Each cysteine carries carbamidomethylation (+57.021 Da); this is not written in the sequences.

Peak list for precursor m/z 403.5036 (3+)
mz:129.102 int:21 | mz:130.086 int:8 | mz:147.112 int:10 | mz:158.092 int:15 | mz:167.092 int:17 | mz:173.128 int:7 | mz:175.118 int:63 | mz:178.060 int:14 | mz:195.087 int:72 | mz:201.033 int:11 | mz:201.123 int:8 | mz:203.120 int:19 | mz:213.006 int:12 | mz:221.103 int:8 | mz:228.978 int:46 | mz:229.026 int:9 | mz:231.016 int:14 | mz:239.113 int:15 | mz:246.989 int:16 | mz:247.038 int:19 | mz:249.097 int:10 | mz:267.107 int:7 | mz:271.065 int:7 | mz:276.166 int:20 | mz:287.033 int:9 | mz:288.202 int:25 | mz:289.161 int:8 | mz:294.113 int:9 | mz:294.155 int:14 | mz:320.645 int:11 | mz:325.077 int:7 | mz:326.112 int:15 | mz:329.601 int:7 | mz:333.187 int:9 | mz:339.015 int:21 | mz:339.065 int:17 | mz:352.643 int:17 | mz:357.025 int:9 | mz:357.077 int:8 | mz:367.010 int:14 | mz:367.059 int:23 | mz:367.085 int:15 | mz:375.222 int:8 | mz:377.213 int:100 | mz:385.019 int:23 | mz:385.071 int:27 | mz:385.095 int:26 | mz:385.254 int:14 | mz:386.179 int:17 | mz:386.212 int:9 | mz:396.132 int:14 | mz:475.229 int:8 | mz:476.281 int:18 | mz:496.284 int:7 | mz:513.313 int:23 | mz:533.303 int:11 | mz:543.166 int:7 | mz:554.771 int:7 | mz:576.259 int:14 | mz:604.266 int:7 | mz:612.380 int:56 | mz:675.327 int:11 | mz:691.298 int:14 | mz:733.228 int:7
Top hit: EHM(+15.99)M(+15.99)DGVTTR
Estimated confidence: 0.99
Also possible: none
Theoretical neutral mass: 1207.4962 Da
Intensity explained: 26%
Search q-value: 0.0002
Source protein: Protein kinase C alpha type (PRKCA, P17252)
Species: Homo sapiens
Annotation: y1-NH3+ at 158.092, y1+ at 175.118, a2+ at 239.113, b2-H2O+ at 249.097, b2+ at 267.107, y2+ at 276.166, b5-H2O++ at 329.601, y3+ at 377.213, b3-H2O+ at 396.132, y4+ at 476.281, y5+ at 533.303, b4-H2O+ at 543.166, b6+ at 733.228

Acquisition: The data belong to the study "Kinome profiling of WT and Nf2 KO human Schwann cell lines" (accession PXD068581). Source species: Homo sapiens. Experimental condition: strain: hTERT ipn02.3 2lambda Schwann cell line; material: cultured Schwann cells; genotype: NF2 knockout; clone: NF2 knockout clone 3; medium: DMEM with 10% fetal bovine serum; extract: multiplexed kinase inhibitor bead (MIB) enrichment. The digesting enzyme was trypsin. The spectra come from Q Exactive HF, and fragmentation was by HCD.